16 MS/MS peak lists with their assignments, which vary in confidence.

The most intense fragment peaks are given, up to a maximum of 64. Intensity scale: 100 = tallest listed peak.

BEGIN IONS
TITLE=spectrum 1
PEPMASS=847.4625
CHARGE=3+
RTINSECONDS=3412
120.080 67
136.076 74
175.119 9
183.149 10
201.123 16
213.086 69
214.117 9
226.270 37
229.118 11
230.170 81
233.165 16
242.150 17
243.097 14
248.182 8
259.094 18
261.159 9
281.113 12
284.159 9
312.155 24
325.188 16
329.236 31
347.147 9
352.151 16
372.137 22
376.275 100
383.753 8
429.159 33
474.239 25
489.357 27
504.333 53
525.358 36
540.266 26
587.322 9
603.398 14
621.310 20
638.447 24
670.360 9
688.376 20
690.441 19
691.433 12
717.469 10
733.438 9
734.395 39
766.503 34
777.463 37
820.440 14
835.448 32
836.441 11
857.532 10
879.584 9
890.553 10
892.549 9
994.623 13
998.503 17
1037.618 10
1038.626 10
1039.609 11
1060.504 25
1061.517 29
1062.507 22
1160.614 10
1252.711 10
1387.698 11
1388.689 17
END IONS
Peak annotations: [(376.275, "y1 +K[TMT6plex]"), (504.333, "y2 +Q"), (603.398, "y3 +V"), (690.441, "y4 +S"), (777.463, "y5 +S"), (890.553, "y6 +I"), (1037.618, "y7 +F"), (474.239, "b2 +[TMT6plex]-ED"), (621.310, "b3 +F"), (734.395, "b4 +L"), (1061.517, "b7 +N[Deamidated]PD"), (1388.689, "b10 +VLD"), (312.155, "int. PDV"), (540.266, "int. PDVLD"), (120.080, "imm(F)"), (230.170, "cleaved tag"), (1038.626, "y7 isotope")]
Top hit: [TMT6plex]-EDFLN[Deamidated]PDVLDIFISSVQK[TMT6plex] as its M+2 isotope (60%) / [TMT6plex]-EDFLNPDVLDIFISSVQK[TMT6plex] as its M+3 isotope (30%)
Species: Homo sapiens

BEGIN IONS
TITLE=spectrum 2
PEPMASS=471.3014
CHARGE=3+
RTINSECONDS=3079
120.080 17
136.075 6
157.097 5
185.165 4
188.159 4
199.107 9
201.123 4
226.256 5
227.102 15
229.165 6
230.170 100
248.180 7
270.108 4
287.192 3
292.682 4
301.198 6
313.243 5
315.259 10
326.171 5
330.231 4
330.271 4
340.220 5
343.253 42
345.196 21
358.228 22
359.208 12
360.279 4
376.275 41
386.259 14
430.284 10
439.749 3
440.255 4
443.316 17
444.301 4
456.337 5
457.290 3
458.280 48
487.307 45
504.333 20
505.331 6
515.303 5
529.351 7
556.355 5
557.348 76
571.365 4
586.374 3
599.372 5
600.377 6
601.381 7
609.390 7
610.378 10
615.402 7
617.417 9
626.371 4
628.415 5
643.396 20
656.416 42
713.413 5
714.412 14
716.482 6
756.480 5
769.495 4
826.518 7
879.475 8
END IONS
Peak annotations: [(376.275, "y1 +K[TMT6plex]"), (487.307, "y2 +E[Dehydrated]"), (586.374, "y3 +V"), (643.396, "y4 +G"), (756.480, "y5 +L"), (345.196, "b1 +[TMT6plex]-D"), (458.280, "b2 +I"), (557.348, "b3 +V"), (656.416, "b4 +V"), (769.495, "b5 +L"), (826.518, "b6 +G"), (626.371, "y4-NH3"), (430.284, "a2"), (529.351, "a3"), (157.097, "int. GV"), (230.170, "cleaved tag")]
Top hit: [TMT6plex]-DIVVLGVE[Dehydrated]K[TMT6plex] (90%)
Calculated monoisotopic mass: 1410.8852 Da
Species: Homo sapiens

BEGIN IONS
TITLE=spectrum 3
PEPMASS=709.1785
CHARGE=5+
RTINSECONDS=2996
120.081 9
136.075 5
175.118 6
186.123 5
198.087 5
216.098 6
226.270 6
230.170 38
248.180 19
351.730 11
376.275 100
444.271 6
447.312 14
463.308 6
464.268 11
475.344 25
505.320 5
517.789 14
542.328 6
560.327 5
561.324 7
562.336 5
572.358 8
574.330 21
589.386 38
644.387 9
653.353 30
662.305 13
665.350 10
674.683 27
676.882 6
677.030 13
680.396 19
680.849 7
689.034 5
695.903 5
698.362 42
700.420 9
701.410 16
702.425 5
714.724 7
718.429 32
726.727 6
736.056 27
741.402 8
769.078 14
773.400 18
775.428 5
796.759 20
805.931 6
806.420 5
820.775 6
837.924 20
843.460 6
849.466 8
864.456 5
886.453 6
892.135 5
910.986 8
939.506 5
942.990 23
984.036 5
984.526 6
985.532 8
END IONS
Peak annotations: [(376.275, "y1 +K[TMT6plex]"), (475.344, "y2 +V"), (589.386, "y3 +N"), (718.429, "y4 +E"), (849.466, "y5 +M"), (351.730, "b2^2 +[TMT6plex]-K[TMT6plex]D"), (444.271, "b4^2 +GQ"), (517.789, "b5^2 +M[Oxidation]"), (574.330, "b6^2 +L"), (773.400, "b10^2"), (837.924, "b11^2 +E"), (886.453, "b12^2 +P"), (942.990, "b13^2 +L"), (674.683, "b14^3 +H"), (698.362, "b15^3 +A"), (736.056, "b16^3 +L"), (769.078, "b17^3 +V"), (864.456, "b20^3 +TAN"), (572.358, "y3-NH3"), (700.420, "y4-H2O"), (198.087, "int. NT-H2O"), (216.098, "int. NT"), (230.170, "cleaved tag")]
Top hit: [TMT6plex]-K[TMT6plex]DGQM[Oxidation]LPGEDEPLHALVTANTMENVK[TMT6plex] as its M+1 isotope (98%)
Calculated monoisotopic mass: 3539.8572 Da
Species: Homo sapiens

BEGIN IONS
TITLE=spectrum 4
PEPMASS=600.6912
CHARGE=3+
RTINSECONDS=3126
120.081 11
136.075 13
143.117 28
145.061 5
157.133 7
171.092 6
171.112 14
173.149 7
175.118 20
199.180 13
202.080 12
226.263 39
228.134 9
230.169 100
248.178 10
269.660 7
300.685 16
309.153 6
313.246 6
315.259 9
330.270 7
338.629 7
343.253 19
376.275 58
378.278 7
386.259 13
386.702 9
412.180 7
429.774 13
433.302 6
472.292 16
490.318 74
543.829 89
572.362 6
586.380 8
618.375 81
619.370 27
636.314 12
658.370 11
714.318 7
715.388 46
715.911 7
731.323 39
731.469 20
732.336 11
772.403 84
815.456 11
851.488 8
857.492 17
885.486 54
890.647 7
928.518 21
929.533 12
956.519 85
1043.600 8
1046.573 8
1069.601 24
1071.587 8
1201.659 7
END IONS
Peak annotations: [(376.275, "y1 +K[TMT6plex]"), (490.318, "y2 +N"), (618.375, "y3 +Q"), (731.469, "y4 +I"), (343.253, "b1 +[TMT6plex]-I"), (472.292, "b2 +E"), (715.388, "b4 +QN[Deamidated]"), (772.403, "b5 +G"), (885.486, "b6 +L"), (956.519, "b7 +A"), (1069.601, "b8 +L"), (315.259, "a1"), (572.362, "a3"), (857.492, "a6"), (143.117, "int. GL-CO"), (171.112, "int. GL"), (230.169, "cleaved tag")]
Top hit: [TMT6plex]-IEQN[Deamidated]GLALIQNK[TMT6plex] (98%)
Calculated monoisotopic mass: 1799.0558 Da
Species: Homo sapiens

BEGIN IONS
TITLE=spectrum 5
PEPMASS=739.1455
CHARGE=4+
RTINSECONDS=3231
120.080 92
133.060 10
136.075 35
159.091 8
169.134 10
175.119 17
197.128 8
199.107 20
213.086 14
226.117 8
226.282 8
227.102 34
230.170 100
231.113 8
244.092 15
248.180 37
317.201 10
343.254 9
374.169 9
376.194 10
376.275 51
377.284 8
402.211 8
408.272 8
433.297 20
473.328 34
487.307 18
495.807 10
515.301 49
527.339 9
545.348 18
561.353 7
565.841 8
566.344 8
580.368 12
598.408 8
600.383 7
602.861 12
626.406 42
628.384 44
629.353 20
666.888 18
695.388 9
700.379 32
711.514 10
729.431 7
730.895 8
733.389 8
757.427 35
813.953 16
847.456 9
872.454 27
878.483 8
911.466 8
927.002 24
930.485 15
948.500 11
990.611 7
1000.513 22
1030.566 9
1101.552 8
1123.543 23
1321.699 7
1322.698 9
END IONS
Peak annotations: [(376.275, "y1 +K[TMT6plex]"), (473.328, "y2 +P"), (990.611, "y4 +C[Carbamidomethyl]K[TMT6plex]"), (495.807, "y4^2"), (545.348, "y5^2 +V"), (602.861, "y6^2 +D"), (666.888, "y7^2 +Q"), (813.953, "y9^2 +FF"), (878.483, "y10^2 +E"), (927.002, "y11^2 +P"), (402.211, "b2 +[TMT6plex]-DG"), (515.301, "b3 +L"), (628.384, "b4 +L"), (757.427, "b5 +E"), (872.454, "b6 +N[Deamidated]"), (1000.513, "b7 +Q"), (1101.552, "b8 +T"), (317.201, "a1"), (487.307, "a3"), (729.431, "a5"), (199.107, "int. TP"), (227.102, "int. PE"), (244.092, "int. N[Deamidated]Q"), (374.169, "int. PEF"), (120.080, "imm(F)"), (230.170, "cleaved tag")]
Top hit: [TMT6plex]-DGLLEN[Deamidated]QTPEFFQDVC[Carbamidomethyl]K[TMT6plex]PK[TMT6plex] (99%)
Calculated monoisotopic mass: 2952.5511 Da
Species: Homo sapiens

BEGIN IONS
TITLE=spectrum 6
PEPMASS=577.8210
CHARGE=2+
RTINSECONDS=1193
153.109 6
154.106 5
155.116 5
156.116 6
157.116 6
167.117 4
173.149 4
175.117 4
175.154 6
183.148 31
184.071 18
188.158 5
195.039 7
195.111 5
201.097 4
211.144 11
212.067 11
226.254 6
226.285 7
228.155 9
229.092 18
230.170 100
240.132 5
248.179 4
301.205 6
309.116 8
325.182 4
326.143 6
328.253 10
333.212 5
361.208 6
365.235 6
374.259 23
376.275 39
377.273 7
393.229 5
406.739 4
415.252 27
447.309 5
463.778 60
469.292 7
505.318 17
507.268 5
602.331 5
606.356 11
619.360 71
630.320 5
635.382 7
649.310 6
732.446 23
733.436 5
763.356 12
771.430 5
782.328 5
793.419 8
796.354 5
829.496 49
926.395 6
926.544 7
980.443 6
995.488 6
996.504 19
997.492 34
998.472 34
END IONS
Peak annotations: [(376.275, "y1 +K[TMT6plex]"), (505.318, "y2 +E"), (619.360, "y4 +GG"), (793.419, "y6 +SS"), (361.208, "b1 +[TMT6plex]-M"), (649.310, "b5"), (602.331, "y4-NH3"), (333.212, "a1"), (507.268, "a3"), (230.170, "cleaved tag")]
Top hit: [TMT6plex]-MSSGGEK[TMT6plex] as its M+1 isotope (95%)
Calculated monoisotopic mass: 1152.6215 Da
Species: Homo sapiens

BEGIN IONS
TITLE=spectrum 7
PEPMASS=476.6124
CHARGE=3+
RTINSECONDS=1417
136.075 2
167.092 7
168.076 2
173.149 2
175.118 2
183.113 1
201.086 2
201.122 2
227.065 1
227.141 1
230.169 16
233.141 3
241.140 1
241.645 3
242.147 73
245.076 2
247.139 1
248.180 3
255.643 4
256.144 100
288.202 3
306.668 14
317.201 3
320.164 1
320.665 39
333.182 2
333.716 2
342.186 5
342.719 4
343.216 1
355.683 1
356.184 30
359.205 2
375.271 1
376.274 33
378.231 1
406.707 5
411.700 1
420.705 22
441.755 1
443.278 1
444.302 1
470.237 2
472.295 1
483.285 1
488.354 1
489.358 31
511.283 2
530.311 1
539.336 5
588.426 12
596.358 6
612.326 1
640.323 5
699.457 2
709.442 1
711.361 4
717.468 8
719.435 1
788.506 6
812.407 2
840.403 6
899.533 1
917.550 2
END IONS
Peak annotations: [(376.274, "y1 +K[TMT6plex]"), (489.358, "y2 +L"), (588.426, "y3 +V"), (717.468, "y4 +E"), (788.506, "y5 +A"), (917.550, "y6 +E"), (317.201, "b1 +[TMT6plex]-S"), (511.283, "b2 +H[Carbamidomethyl]"), (256.144, "b2^2"), (640.323, "b3 +E"), (320.665, "b3^2"), (711.361, "b4 +A"), (356.184, "b4^2"), (840.403, "b5 +E"), (420.705, "b5^2"), (470.237, "b6^2 +V"), (699.457, "y4-H2O"), (899.533, "y6-H2O"), (247.139, "b2-H2O^2"), (411.700, "b5-H2O^2"), (483.285, "a2"), (612.326, "a3"), (812.407, "a5"), (201.086, "int. EA"), (230.169, "cleaved tag")]
Top hit: [TMT6plex]-SH[Carbamidomethyl]EAEVLK[TMT6plex] (90%)
Calculated monoisotopic mass: 1426.8186 Da
Species: Homo sapiens

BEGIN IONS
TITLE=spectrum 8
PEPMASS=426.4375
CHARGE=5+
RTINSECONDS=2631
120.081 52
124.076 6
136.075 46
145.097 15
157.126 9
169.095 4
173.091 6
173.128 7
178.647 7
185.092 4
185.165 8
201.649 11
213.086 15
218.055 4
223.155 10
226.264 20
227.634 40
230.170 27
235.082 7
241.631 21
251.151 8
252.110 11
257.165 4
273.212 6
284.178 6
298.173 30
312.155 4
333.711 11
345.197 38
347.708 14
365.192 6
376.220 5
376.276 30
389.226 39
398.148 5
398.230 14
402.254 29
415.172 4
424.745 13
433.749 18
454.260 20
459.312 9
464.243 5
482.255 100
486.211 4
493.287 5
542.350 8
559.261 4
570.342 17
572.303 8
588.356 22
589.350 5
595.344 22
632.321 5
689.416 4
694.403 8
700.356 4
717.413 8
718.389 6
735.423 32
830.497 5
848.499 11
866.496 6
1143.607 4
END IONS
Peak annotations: [(376.276, "y1 +K[TMT6plex]"), (459.312, "y2 +T[Dehydrated]"), (588.356, "y3 +E"), (735.423, "y4 +F"), (848.499, "y5 +L"), (493.287, "y6^2 +H"), (345.197, "b1 +[TMT6plex]-D"), (482.255, "b2 +H"), (241.631, "b2^2"), (595.344, "b3 +L"), (298.173, "b3^2"), (694.403, "b4 +V"), (347.708, "b4^2"), (398.230, "b5^2 +T"), (866.496, "b6 +A"), (433.749, "b6^2"), (1143.607, "b8 +YN"), (572.303, "b8^2"), (570.342, "y3-H2O"), (717.413, "y4-H2O"), (718.389, "y4-NH3"), (830.497, "y5-H2O"), (464.243, "b2-H2O"), (389.226, "b5-H2O^2"), (424.745, "b6-H2O^2"), (632.321, "b9-NH3^2"), (454.260, "a2"), (145.097, "int. TA-CO"), (173.091, "int. TA"), (185.092, "int. ET[Dehydrated]-CO"), (213.086, "int. ET[Dehydrated]"), (223.155, "int. HL-CO"), (251.151, "int. HL"), (252.110, "int. NH"), (365.192, "int. NHL"), (415.172, "int. YNH"), (486.211, "int. AYNH"), (120.081, "imm(F)"), (136.075, "imm(Y)"), (230.170, "cleaved tag")]
Top hit: [TMT6plex]-DHLVTAYNHLFET[Dehydrated]K[TMT6plex] (85%) / [TMT6plex]-DHLVTAYNHLFE[Dehydrated]TK[TMT6plex] (5%)
Calculated monoisotopic mass: 2127.1519 Da
Species: Homo sapiens

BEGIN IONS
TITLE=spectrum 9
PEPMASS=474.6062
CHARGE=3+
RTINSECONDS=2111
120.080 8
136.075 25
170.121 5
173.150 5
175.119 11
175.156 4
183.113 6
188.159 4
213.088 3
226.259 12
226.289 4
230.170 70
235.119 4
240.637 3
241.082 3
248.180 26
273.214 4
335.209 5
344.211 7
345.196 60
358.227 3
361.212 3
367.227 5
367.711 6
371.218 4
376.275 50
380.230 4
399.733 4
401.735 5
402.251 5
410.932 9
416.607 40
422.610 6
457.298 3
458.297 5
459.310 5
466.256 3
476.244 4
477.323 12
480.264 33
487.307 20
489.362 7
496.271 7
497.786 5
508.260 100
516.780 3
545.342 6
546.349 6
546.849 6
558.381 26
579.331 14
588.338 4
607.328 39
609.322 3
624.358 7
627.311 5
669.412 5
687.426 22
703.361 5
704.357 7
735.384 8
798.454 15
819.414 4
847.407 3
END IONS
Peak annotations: [(376.275, "y1 +K[TMT6plex]"), (459.310, "y2 +T[Dehydrated]"), (558.381, "y3 +V"), (687.426, "y4 +E"), (344.211, "y4^2"), (345.196, "b1 +[TMT6plex]-D"), (508.260, "b2 +Y"), (607.328, "b3 +V"), (735.384, "b4 +Q"), (669.412, "y4-H2O"), (335.209, "y4-H2O^2"), (798.454, "y5-NH3"), (399.733, "y5-NH3^2"), (847.407, "b5-NH3"), (480.264, "a2"), (579.331, "a3"), (183.113, "int. VT[Dehydrated]"), (136.075, "imm(Y)"), (230.170, "cleaved tag")]
Top hit: [TMT6plex]-DYVQEVT[Dehydrated]K[TMT6plex] (75%)

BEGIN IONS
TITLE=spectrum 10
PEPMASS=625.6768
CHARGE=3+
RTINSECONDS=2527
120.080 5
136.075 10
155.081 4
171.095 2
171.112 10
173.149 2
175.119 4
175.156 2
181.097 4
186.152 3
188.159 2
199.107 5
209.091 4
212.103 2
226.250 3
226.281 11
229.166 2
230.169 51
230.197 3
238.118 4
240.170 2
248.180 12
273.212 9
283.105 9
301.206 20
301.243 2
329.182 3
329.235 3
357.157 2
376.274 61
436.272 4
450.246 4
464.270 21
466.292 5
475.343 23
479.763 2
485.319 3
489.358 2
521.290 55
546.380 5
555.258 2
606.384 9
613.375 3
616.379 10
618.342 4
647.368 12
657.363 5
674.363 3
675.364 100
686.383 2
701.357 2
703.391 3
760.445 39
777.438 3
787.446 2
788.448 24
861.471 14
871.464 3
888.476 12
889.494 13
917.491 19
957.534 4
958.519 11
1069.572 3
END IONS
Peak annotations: [(376.274, "y1 +K[TMT6plex]"), (475.343, "y2 +V"), (606.384, "y3 +M"), (861.471, "y6 +TGN[Ammonia-loss]"), (958.519, "y7 +P"), (479.763, "y7^2"), (301.206, "b1 +[TMT6plex]-A"), (464.270, "b2 +Y"), (521.290, "b3 +G"), (618.342, "b4 +P"), (675.364, "b5 +G"), (788.448, "b6 +I"), (917.491, "b7 +E"), (273.212, "a1"), (436.272, "a2"), (647.368, "a5"), (889.494, "a7"), (155.081, "int. GP"), (171.112, "int. GI"), (181.097, "int. PT-H2O"), (199.107, "int. PT"), (212.103, "int. GPG"), (136.075, "imm(Y)"), (230.169, "cleaved tag")]
Top hit: [TMT6plex]-AYGPGIEPTGN[Ammonia-loss]MVK[TMT6plex] (70%)

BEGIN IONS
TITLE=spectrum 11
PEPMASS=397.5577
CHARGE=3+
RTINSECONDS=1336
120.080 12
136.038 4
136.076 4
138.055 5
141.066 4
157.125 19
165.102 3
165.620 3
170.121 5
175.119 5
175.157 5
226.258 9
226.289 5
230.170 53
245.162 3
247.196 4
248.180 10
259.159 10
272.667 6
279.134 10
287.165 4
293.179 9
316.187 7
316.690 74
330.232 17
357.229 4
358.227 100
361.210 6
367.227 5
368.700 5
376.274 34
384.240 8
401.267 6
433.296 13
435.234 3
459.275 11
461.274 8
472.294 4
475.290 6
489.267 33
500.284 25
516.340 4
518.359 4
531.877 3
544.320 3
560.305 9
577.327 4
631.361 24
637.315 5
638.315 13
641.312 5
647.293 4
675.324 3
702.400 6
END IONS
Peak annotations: [(376.274, "y1 +K[TMT6plex]"), (433.296, "y2 +G"), (631.361, "y4 +DT[Dehydrated]"), (316.187, "y4^2"), (702.400, "y5 +A"), (358.227, "b1 +[TMT6plex]-Q"), (489.267, "b2 +M"), (560.305, "b3 +A"), (675.324, "b4 +D"), (330.232, "a1"), (461.274, "a2"), (141.066, "int. T[Dehydrated]G"), (230.170, "cleaved tag")]
Top hit: [TMT6plex]-QMADT[Dehydrated]GK[TMT6plex] (85%) / [TMT6plex]-QMAD[Dehydrated]TGK[TMT6plex] (5%)
Calculated monoisotopic mass: 1189.6531 Da
Species: Homo sapiens

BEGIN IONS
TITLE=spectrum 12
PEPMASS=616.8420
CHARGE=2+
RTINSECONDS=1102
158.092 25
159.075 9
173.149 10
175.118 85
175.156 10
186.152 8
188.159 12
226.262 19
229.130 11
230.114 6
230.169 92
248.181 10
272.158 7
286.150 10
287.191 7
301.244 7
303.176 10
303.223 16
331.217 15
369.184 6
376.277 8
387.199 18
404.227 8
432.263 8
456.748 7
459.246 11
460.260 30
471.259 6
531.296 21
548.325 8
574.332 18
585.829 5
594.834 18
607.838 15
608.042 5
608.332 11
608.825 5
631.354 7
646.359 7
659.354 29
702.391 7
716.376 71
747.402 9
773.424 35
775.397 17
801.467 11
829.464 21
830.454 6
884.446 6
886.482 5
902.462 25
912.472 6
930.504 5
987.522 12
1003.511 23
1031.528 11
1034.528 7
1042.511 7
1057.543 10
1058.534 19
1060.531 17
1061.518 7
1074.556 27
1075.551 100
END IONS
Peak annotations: [(175.118, "y1 +R"), (303.176, "y3 +GA"), (404.227, "y4 +T"), (574.332, "y6 +GI"), (702.391, "y7 +Q"), (773.424, "y8 +A"), (902.462, "y9 +E"), (331.217, "b1 +[TMT6plex]-T"), (460.260, "b2 +E"), (531.296, "b3 +A"), (659.354, "b4 +Q"), (716.376, "b5 +G"), (829.464, "b6 +I"), (930.504, "b7 +T"), (987.522, "b8 +G"), (158.092, "y1-NH3"), (229.130, "y2-NH3"), (286.150, "y3-NH3"), (387.199, "y4-NH3"), (884.446, "y9-H2O"), (303.223, "a1"), (432.263, "a2"), (801.467, "a6"), (607.838, "precursor-H2O^2"), (608.332, "precursor-NH3^2"), (159.075, "int. TG"), (230.114, "int. TGA"), (272.158, "int. GIT"), (230.169, "cleaved tag")]
Top hit: [TMT6plex]-TEAQGITGAR (99%)
Calculated monoisotopic mass: 1231.6724 Da
Species: Homo sapiens

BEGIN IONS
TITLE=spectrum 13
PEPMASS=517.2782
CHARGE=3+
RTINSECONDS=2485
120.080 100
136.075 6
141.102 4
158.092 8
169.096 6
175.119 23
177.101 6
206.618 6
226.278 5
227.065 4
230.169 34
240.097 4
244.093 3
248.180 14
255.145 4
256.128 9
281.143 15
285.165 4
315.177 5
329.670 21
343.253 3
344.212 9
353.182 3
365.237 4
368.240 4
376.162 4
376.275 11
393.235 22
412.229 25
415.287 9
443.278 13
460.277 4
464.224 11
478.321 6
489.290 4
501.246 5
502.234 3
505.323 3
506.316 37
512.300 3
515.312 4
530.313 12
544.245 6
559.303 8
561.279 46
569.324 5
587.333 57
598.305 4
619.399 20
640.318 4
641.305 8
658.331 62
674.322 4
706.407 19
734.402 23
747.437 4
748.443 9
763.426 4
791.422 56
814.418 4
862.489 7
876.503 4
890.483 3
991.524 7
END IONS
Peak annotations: [(175.119, "y1 +R"), (464.224, "y4 +ASM"), (561.279, "y5 +P"), (281.143, "y5^2"), (658.331, "y6 +P"), (329.670, "y6^2"), (814.418, "y8 +GV"), (344.212, "b2 +[TMT6plex]-GG"), (443.278, "b3 +V"), (530.313, "b4 +S"), (587.333, "b5 +G"), (734.402, "b6 +F"), (791.422, "b7 +G"), (890.483, "b8 +V"), (158.092, "y1-NH3"), (376.162, "y3-NH3"), (640.318, "y6-H2O"), (641.305, "y6-NH3"), (501.246, "y10-NH3^2"), (512.300, "b4-H2O"), (569.324, "b5-H2O"), (415.287, "a3"), (706.407, "a6"), (763.426, "a7"), (141.102, "int. PA-CO"), (169.096, "int. PA"), (256.128, "int. PAS"), (353.182, "int. PPAS"), (120.080, "imm(F)"), (230.169, "cleaved tag")]
Top hit: [TMT6plex]-GGVSGFGVPPASMR as its M+2 isotope (99%)
Calculated monoisotopic mass: 1546.8129 Da
Species: Homo sapiens

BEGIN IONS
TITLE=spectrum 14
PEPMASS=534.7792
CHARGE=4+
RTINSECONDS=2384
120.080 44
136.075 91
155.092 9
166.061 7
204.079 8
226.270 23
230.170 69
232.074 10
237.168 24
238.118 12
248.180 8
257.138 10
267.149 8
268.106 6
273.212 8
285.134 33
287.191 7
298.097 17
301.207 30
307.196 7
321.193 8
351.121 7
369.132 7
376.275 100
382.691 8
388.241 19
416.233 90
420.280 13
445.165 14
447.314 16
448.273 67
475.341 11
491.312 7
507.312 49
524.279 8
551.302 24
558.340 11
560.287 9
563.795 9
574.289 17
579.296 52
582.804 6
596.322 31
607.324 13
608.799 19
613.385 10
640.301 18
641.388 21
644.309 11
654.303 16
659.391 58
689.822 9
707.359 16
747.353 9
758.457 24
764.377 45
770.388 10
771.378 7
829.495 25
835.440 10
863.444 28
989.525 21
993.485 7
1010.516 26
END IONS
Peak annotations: [(376.275, "y1 +K[TMT6plex]"), (447.314, "y2 +A"), (659.391, "y4 +ET[Dehydrated]"), (758.457, "y5 +V"), (829.495, "y6 +A"), (989.525, "y7 +C[Carbamidomethyl]"), (563.795, "y8^2 +H"), (287.191, "b1 +[TMT6plex]-G"), (416.233, "b2 +E"), (579.296, "b3 +Y"), (707.359, "b4 +Q"), (764.377, "b5 +G"), (863.444, "b6 +V"), (1010.516, "b7 +F"), (574.289, "b8^2 +H"), (654.303, "b9^2 +C[Carbamidomethyl]"), (689.822, "b10^2 +A"), (321.193, "y4-H2O^2"), (747.353, "b5-NH3"), (993.485, "b7-NH3"), (388.241, "a2"), (551.302, "a3"), (204.079, "int. C[Carbamidomethyl]A-CO"), (232.074, "int. C[Carbamidomethyl]A"), (257.138, "int. FH-CO"), (285.134, "int. FH"), (298.097, "int. HC[Carbamidomethyl]"), (369.132, "int. HC[Carbamidomethyl]A"), (445.165, "int. FHC[Carbamidomethyl]"), (120.080, "imm(F)"), (136.075, "imm(Y)"), (230.170, "cleaved tag")]
Top hit: [TMT6plex]-GEYQGVFHC[Carbamidomethyl]AVET[Dehydrated]AK[TMT6plex] (70%) / [TMT6plex]-GEYQGVFHC[Carbamidomethyl]AVE[Dehydrated]TAK[TMT6plex] (20%)
Species: Homo sapiens

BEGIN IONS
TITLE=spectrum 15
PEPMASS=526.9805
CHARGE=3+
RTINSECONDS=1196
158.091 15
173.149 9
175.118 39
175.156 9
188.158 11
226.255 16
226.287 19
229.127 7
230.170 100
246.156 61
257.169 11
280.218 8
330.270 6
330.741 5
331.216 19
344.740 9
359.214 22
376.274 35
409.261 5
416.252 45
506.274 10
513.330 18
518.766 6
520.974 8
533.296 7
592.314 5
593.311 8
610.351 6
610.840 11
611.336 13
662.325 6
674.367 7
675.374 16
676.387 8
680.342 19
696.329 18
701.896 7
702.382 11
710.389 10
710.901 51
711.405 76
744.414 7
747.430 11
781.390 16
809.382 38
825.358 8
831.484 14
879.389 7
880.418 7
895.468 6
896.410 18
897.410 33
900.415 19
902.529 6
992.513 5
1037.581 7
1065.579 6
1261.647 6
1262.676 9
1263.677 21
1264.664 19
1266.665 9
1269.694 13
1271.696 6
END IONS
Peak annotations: [(376.274, "y1 +K[TMT6plex]"), (513.330, "y2 +H"), (257.169, "y2^2"), (676.387, "y3 +Y"), (747.430, "y4 +A"), (610.351, "y6^2 +K[TMT6plex]D"), (359.214, "b1 +[TMT6plex]-E"), (831.484, "b3 +K[TMT6plex]D"), (416.252, "b3^2"), (902.529, "b4 +A"), (1065.579, "b5 +Y"), (533.296, "b5^2"), (593.311, "b6-NH3^2"), (331.216, "a1"), (520.974, "precursor-NH3^3"), (230.170, "cleaved tag")]
Top hit: [TMT6plex]-EK[TMT6plex]DAYHK[TMT6plex] as its M+1 isotope (90%)
Calculated monoisotopic mass: 1576.9182 Da
Species: Homo sapiens

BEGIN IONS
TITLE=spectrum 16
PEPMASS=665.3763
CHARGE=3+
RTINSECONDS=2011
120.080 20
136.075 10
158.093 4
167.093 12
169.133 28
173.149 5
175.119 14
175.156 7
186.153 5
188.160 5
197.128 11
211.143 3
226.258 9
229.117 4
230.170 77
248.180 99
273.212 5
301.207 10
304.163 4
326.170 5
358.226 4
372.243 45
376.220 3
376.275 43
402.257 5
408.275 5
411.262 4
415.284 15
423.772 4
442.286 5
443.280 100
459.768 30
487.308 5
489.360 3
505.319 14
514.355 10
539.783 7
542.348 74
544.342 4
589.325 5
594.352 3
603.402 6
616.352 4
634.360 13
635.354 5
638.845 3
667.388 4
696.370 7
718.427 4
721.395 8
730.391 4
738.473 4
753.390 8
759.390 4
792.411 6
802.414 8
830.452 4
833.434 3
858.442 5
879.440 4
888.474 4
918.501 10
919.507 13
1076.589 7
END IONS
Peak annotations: [(376.275, "y1 +K[TMT6plex]"), (489.360, "y2 +I"), (603.402, "y3 +N"), (718.427, "y4 +D"), (1076.589, "y7 +C[Carbamidomethyl]VV"), (402.257, "b3^2 +[TMT6plex]-SK[TMT6plex]E"), (459.768, "b4^2 +N[Deamidated]"), (539.783, "b5^2 +C[Carbamidomethyl]"), (589.325, "b6^2 +V"), (638.845, "b7^2 +V"), (696.370, "b8^2 +D"), (753.390, "b9^2 +N"), (830.452, "y10-H2O^2"), (230.170, "cleaved tag")]
Top hit: [TMT6plex]-SK[TMT6plex]EN[Deamidated]C[Carbamidomethyl]VVDNIK[TMT6plex] (98%)
Calculated monoisotopic mass: 1993.1123 Da
Species: Homo sapiens

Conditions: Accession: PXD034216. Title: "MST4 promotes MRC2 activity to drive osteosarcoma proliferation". The origin of the sample is Homo sapiens. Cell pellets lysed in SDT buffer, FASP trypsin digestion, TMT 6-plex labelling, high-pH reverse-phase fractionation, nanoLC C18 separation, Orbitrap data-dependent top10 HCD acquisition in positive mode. Conditions of this sample: strain: SaOS-2; material: osteosarcoma cells; tmt mix: MST4 overexpression and empty vector control, three replicates each. Cleaved with trypsin. Instrument = Orbitrap Fusion; fragmentation = HCD.